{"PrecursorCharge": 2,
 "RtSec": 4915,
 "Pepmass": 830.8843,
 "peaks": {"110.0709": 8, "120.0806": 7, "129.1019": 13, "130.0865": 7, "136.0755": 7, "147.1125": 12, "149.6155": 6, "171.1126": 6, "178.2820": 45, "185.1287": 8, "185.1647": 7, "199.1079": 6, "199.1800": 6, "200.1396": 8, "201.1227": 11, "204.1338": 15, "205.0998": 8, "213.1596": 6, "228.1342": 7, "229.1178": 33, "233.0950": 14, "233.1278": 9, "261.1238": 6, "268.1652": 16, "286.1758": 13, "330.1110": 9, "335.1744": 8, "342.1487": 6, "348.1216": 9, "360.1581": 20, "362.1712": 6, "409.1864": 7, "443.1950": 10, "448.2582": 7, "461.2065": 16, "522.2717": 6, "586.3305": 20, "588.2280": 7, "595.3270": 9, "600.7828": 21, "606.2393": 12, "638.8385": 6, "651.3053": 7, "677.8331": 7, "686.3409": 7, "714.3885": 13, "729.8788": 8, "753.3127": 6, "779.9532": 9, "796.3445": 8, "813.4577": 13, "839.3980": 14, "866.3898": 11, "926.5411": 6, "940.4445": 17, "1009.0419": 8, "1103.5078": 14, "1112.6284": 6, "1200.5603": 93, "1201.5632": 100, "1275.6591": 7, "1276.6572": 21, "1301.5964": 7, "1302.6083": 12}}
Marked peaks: y10+ isotope (1201.5632), y10+ (1200.5603), b2+ (229.1178), y10++ (600.7828), b3+ (360.1581), y8+ (940.4445), b4+ (461.2065), y2+ (204.1338), y9+ (1103.5078), y7+ (839.3980), y1-H2O+ (129.1019), internal-PYTED (606.2393), y11+ isotope (1302.6083), y1+ (147.1125), a2+ (201.1227), b4-H2O+ (443.1950), y5+ (595.3270), internal-DMT (348.1216), internal-DMT-H2O (330.1110), y3+ (335.1744), y11++ (651.3053), y11+ (1301.5964), immonium F (120.0806), y4+ (448.2582), y1-NH3+ (130.0865), immonium Y (136.0755), b3-H2O+ (342.1487), internal-PYTEDF (753.3127), internal-TPY (362.1712)
Best match: LDMTPYTEDFLMGK
P(correct): 99%
Next best: none
Modified residues: none | Molecular formula: C74H113N15O24S2 | Mass error: +1.0 ppm | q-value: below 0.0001 | Source protein: Ubiquitin carboxyl-terminal hydrolase 34 (USP34, Q70CQ2) | Protein positions: 2113-2126 | Neutral mass: 1659.754 Da

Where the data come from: The origin of the sample is Homo sapiens. The sample: strain: U2OS; material: cells; genotype: overexpression of TMEM55B-GFP; extract: GFP immunoprecipitation, gel bands. The peptides come from proteins digested with trypsin. Peptides were fragmented with HCD and the spectra were recorded on Orbitrap Fusion Lumos.